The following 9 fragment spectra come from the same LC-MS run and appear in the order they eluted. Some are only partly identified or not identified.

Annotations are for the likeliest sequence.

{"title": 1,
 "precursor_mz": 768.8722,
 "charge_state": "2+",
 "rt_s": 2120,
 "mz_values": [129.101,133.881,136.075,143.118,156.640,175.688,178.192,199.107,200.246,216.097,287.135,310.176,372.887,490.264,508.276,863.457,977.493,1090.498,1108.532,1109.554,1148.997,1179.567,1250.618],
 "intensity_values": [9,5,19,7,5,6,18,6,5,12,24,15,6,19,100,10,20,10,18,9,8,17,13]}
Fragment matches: y1-H2O = 129.101, b2 = 216.097, b3 = 287.135, y7 = 863.457, y8 = 977.493, y9 = 1108.532, y10 = 1179.567, y11 = 1250.618
Likeliest peptide: TNAAAMNMGRPFQK
How sure: highly likely
Calculated monoisotopic mass: 1535.7337 Da | Organism: Homo sapiens | Neutral mass: 1535.730 Da | Order not fixed by the main ion series: T1-N2, M8-K14

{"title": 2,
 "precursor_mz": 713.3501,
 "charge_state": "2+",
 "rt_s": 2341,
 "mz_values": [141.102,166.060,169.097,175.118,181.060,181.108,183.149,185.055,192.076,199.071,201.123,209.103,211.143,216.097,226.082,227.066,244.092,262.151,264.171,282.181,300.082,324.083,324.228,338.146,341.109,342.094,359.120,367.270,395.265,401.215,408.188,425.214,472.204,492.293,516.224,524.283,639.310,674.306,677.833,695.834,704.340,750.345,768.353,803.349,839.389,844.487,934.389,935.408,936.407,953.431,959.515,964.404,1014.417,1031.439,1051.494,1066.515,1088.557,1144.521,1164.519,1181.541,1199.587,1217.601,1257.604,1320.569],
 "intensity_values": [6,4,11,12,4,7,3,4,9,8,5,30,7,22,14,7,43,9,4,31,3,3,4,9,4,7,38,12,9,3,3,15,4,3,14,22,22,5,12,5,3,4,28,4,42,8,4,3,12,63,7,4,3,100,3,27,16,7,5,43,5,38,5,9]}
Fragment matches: y1 = 175.118, a2 = 181.108, b2 = 209.103, b3 = 338.146, y11 2+ = 677.833, parent-H2O 2+ = 704.340, y7 = 844.487, y8 = 959.515, y9 = 1088.557, y10-H2O = 1199.587, y10 = 1217.601
Likeliest peptide: AHEEDNTVELLR
How sure: highly likely
Calculated monoisotopic mass: 1424.6896 Da | Organism: Homo sapiens | Neutral mass: 1424.686 Da | Order not fixed by the main ion series: N6-L11
Another precursor seems to contribute: NEDLNAEDVYSR, 2+, precursor 712.82. Ions: b2 = 244.092, y2 = 262.151, b3 = 359.120, y3 = 425.214, b4 = 472.204, y4 = 524.283, y5 = 639.310, y6 = 768.353, y7 = 839.389, y8 = 953.431, y9 = 1066.515, y10 = 1181.541

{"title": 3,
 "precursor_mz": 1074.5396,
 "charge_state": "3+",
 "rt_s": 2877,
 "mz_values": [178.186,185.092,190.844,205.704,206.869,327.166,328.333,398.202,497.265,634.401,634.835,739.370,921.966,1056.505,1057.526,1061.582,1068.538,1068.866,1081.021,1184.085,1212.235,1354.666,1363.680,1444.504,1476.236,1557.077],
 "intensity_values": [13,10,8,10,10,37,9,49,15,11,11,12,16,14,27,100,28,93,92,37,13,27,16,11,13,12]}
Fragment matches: b2 = 185.092, b4 = 327.166, b5 = 398.202, b6 = 497.265, b9 = 739.370, y17 2+ = 921.966, y10 = 1061.582, parent-H2O 3+ = 1068.538, parent-NH3 3+ = 1068.866, b22 2+ = 1081.021, y22-NH3 2+ = 1184.085, b28-NH3 2+ = 1354.666
Likeliest peptide: (ac)-AAAAAVGNAVPC(cam)GARPC(cam)GVRPDGQPKPGPQPR
How sure: about even
Neutral mass: 3220.597 Da

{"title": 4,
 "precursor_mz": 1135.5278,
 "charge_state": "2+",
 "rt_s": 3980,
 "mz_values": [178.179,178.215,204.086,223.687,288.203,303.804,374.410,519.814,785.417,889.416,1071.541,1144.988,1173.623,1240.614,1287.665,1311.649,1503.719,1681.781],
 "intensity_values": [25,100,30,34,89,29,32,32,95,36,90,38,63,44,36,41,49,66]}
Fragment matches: y2 = 288.203, y7 = 785.417, y10 = 1173.623, y11 = 1287.665, y13 = 1503.719
Likeliest peptide: GDFFYHSENPKYPEVGDLR
How sure: highly likely
Calculated monoisotopic mass: 2269.0440 Da | Organism: Homo sapiens | Neutral mass: 2269.041 Da | Order not fixed by the main ion series: G1-H6, S7-E8, P10-Y12, P13-D17, L18-R19

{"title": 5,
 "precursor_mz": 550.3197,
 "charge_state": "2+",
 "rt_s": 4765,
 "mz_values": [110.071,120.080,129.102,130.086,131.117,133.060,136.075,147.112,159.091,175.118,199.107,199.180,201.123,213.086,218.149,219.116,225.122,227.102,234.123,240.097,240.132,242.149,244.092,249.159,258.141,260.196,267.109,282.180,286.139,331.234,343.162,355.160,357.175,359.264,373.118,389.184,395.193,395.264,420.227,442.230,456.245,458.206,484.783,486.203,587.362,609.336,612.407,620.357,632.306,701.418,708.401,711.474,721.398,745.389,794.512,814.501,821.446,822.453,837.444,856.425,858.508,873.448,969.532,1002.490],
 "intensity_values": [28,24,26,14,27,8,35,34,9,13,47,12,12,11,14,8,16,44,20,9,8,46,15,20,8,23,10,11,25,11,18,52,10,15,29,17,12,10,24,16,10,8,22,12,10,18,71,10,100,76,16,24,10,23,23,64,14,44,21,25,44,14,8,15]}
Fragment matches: y1-H2O = 129.102, y1-NH3 = 130.086, y1 = 147.112, a3 = 258.141, y2 = 260.196, b3 = 286.139, y3 = 359.264, y6 = 701.418, y7 = 814.501
Likeliest peptide: GDIINEVVLK
How sure: almost certain
Calculated monoisotopic mass: 1098.6285 Da | Organism: Homo sapiens | Neutral mass: 1098.625 Da | Order not fixed by the main ion series: G1-I3, N5-V7

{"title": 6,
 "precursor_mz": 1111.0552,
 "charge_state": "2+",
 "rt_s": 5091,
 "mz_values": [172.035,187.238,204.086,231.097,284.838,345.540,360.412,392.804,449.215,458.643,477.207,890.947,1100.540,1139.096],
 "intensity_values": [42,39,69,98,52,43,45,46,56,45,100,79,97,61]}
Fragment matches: a4 = 449.215, b4 = 477.207, b16 2+ = 890.947, y9 = 1100.540
Likeliest peptide: (pyro)-QLDHPLPTVHPQVTYAYMK
How sure: about even
Neutral mass: 2220.096 Da

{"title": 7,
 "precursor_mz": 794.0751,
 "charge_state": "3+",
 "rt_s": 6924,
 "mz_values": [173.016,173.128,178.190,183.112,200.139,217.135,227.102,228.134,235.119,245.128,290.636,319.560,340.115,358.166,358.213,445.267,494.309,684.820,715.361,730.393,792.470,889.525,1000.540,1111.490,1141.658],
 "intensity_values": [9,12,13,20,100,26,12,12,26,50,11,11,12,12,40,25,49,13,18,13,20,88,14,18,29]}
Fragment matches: a2 = 200.139, PF-CO internal = 217.135, b2 = 228.134, PH internal = 235.119, PF internal = 245.128, LPF internal = 358.213, y8 2+ = 445.267, y4 = 494.309, PFLIED internal = 715.361, y7 = 792.470, y8 = 889.525
Likeliest peptide: NLPFLIEDYEEQPGLQPHIK
How sure: about even
Neutral mass: 2379.203 Da

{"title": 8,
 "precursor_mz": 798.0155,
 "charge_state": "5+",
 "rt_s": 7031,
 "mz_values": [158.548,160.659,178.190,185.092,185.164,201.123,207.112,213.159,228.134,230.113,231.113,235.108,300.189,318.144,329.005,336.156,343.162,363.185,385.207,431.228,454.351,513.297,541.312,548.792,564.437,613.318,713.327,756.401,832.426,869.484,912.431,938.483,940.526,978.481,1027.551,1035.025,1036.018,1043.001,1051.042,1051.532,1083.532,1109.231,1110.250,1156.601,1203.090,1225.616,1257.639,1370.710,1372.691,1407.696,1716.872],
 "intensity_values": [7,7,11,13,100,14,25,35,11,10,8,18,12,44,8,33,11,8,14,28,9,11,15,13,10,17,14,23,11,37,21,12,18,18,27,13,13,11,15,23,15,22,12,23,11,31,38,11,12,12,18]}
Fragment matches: PS internal = 185.092, a2 = 185.164, LS internal = 201.123, SF-CO internal = 207.112, b2 = 213.159, SF internal = 235.108, b3 = 300.189, SFT-H2O internal = 318.144, SFT internal = 336.156, PSLS internal = 385.207, y5 = 541.312, PSVYHE internal = 713.327, y7 = 756.401, y8 = 869.484, y27 3+ = 938.483, y9 = 940.526, y10 = 1027.551, y21 2+ = 1051.042, y32 3+ = 1109.231, y11 = 1156.601, y12 = 1257.639, y13 = 1370.710, y17 = 1716.872
Likeliest peptide: VLSFTIPSLSKPSVYHEPSSIGSMALTESALSQHGLSK
How sure: highly likely
Calculated monoisotopic mass: 3985.0507 Da | Organism: Homo sapiens | Neutral mass: 3985.041 Da | Order not fixed by the main ion series: V1-L2, F4-I6, P7-K11, P12-E17, P18-I21, G22-A25, S32-Q33, H34-K38

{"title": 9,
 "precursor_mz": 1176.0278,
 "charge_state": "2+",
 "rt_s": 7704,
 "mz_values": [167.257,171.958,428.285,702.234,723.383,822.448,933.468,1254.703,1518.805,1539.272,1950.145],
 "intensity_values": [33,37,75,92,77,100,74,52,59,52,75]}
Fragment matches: y4 = 428.285, b6 = 702.234, y15 = 1518.805
Likeliest peptide: (pyro)-QDM(ox)EQAMTSSEMANSLGLPALK
How sure: about even
Neutral mass: 2350.041 Da

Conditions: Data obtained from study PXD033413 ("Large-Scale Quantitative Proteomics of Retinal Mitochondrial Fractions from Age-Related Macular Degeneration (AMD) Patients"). Derived from Homo sapiens. Label-free quantitative proteomics of organelle (mitochondria)-enriched fractions of retinal pigment epithelium from human donor eyes, comparing donors without AMD (Minnesota Grading System stage 1) with donors with early AMD (stage 2). The aim is to find dysregulation of the RPE mitochondrial proteome during the transition from healthy aging to early AMD. Recorded for this sample: material: retinal pigment epithelium, organelle-enriched fraction; clinical group: no AMD (Minnesota Grading System stage 1). Proteolysis: trypsin. The mass spectrometer was Orbitrap Fusion Lumos.